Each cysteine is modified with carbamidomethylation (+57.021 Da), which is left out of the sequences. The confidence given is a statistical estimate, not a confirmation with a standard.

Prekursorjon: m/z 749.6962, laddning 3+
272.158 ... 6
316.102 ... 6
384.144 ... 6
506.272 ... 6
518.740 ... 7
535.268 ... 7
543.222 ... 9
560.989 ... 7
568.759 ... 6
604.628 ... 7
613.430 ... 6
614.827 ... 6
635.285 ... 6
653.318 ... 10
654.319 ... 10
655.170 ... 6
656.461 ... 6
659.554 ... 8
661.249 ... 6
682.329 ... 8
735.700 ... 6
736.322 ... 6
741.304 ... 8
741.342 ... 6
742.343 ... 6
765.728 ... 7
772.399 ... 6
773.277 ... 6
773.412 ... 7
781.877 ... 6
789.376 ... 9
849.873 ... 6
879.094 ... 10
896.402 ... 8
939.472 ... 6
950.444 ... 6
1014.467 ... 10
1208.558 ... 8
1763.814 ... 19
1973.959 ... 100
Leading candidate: AMAPIWEQLATSFEHSDSVK (90%)
Chemical formula: C100H151N25O32S | Theoretical neutral mass: 2246.0678 Da | Intensity explained: 42% | Order taken from the database: A1-A3, P4-I5, E7-A10, T11-H15, S16-K20
Matched peaks:
1973.96: y17
1763.81: y15
654.32: y6-18
1014.47: y18-17^2
789.38: y14^2
535.27: y5
568.76: y10^2

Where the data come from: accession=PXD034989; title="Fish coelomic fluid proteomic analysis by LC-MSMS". For digestion, trypsin was used. The spectra were recorded on timsTOF Pro.